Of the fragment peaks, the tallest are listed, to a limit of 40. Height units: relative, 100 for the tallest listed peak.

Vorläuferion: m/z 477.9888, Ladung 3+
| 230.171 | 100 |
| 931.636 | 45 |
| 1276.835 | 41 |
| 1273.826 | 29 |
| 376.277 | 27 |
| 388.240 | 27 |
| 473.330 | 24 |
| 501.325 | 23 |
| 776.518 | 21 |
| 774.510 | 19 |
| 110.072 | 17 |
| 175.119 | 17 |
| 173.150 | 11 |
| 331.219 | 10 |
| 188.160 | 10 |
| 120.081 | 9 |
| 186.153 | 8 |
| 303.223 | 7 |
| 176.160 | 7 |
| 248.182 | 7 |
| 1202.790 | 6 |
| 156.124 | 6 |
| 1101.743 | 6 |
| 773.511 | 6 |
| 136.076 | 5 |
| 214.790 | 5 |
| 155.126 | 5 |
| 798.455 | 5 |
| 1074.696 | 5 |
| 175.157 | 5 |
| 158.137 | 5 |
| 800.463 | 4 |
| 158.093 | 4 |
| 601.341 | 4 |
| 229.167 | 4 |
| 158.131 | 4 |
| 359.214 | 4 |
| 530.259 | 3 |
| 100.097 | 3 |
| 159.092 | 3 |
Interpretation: [TMT6plex]-TGIPTK[TMT6plex]K[TMT6plex] - fairly confident
Modified residues: a TMT 6/10/11-plex tag on the N-terminus, a TMT 6/10/11-plex tag on K6 and a TMT 6/10/11-plex tag on K7; Monoisotopic mass: 1430.9429 Da; Error: +1.1 ppm; Intensity explained: 49%; Bonds covered: 4 of 6; Species: Homo sapiens; Precursor neutral mass: 1430.945 Da
What each peak is: cleaved tag 230.171, a1 303.223, b1 331.219, y1 376.277, b2 388.240, a3 473.330, b3 501.325, y4 931.636, y6 1101.743

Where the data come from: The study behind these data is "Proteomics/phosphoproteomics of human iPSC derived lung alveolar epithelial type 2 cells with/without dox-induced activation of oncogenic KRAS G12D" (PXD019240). The sample is from Homo sapiens. Recorded for this sample: strain: iPSC line with NKX2-1 GFP and SFTPC tdTomato reporters; material: iPSC-derived alveolar epithelial type 2 cells; genotype: doxycycline-inducible KRAS G12D in AAVS1; extract: whole proteome; tmt mix: doxycycline vs vehicle. Digestion of the proteins employed trypsin. MS used: Q Exactive HF-X. Peaks come from MaxQuant's processed lists, in which most multiply charged fragments are given as 1+.